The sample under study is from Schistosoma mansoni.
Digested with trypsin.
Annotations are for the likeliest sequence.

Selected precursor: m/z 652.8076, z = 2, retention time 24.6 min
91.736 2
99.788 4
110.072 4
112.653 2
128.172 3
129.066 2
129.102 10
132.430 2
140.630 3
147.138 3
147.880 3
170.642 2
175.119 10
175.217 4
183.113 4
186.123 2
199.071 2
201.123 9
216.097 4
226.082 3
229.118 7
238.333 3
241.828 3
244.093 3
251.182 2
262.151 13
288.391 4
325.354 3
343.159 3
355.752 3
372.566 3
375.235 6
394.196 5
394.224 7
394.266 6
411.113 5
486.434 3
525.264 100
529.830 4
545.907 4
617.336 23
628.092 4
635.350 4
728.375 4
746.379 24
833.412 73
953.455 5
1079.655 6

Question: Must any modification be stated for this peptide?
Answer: No reportable modification.

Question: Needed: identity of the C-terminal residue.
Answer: R = arginine.

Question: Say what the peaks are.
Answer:
175.12	y1 +R
262.15	y2 +S
375.24	y3 +L
617.34	y5 +NQ
746.38	y6 +E
833.41	y7 +S
229.12	b2 +LD
343.16	b3 +N
728.38	y6-H2O
201.12	a2
216.10	NE-CO internal
226.08	NE-H2O internal
244.09	NE internal

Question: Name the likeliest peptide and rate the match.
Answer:
1. LDNESENQLSR (99%)

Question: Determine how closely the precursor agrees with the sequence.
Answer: The deviation from the calculated m/z of 652.8075 is +0.2 ppm.

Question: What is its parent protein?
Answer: CDK5RAP3-like protein (A0A5K4F2G9), residues 404 to 414.